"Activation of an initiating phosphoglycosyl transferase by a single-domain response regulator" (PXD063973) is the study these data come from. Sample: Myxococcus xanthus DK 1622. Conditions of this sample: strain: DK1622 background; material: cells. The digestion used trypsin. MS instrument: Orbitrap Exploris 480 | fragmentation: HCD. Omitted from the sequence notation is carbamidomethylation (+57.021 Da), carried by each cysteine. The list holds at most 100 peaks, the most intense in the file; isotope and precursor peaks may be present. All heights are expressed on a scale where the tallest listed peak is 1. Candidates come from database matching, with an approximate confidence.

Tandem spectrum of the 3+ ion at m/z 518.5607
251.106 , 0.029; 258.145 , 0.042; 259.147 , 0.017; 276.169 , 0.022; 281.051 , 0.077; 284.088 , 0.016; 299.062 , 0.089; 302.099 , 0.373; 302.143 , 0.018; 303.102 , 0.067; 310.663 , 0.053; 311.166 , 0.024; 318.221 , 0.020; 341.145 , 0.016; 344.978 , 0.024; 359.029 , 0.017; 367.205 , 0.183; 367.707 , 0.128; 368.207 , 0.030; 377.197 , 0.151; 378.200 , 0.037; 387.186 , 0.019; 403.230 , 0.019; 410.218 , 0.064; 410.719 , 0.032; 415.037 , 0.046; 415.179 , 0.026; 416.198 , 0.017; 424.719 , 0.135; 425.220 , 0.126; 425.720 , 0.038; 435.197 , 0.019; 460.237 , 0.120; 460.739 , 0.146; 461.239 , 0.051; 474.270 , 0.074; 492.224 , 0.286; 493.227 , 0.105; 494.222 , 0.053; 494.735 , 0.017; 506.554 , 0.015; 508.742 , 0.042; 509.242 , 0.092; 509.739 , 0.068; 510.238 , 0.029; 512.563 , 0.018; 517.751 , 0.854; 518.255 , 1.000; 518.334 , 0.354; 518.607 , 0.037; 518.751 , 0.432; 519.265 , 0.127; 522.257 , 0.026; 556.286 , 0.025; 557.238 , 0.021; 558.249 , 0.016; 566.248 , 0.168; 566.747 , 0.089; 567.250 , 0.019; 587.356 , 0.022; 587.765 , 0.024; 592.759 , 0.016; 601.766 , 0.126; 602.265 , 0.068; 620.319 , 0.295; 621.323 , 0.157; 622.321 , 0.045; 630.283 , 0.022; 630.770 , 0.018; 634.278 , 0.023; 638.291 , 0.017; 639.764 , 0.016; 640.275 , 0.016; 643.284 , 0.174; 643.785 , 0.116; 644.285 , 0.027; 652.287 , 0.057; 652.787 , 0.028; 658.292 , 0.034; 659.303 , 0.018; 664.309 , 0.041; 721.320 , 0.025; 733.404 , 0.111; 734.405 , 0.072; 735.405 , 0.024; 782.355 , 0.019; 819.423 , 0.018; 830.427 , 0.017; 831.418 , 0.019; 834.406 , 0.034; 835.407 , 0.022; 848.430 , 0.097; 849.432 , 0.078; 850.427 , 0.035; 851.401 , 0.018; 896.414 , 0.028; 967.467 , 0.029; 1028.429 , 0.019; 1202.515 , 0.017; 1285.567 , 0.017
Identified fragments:
251.106 y(2)+
258.145 b(3)+
782.355 b(7)+
435.197 b(8)++
508.742 b(9)++
566.248 b(10)++
1202.515 b(11)+
601.766 b(11)++
652.287 b(12)++
639.764 y(11)-H2O++
557.238 b(10)-H2O++
592.759 b(11)-H2O++
1285.567 b(12)-H2O+
643.284 b(12)-H2O++
512.563 parent-H2O+++
259.147 b(3)+ 13C
566.747 b(10)++ 13C
567.250 b(10)++ 13C2
602.265 b(11)++ 13C
643.785 b(12)-H2O++ 13C
644.285 b(12)-H2O++ 13C2
652.787 b(12)++ 13C
Plausible peptides:
#1 GSIYHSHSFDATMT (very strong)
Theoretical neutral mass: 1552.6616 Da | Backbone bonds with an ion: 7 of 13 | From protein: 2-oxoisovalerate dehydrogenase complex, E1 component, beta subunit (MXAN_4565, Q1D3P0) | Location: 117-130 | Measured neutral mass: 1552.660 Da | Order not shown by the fragments: G1-I3, Y4-H7, M13-T14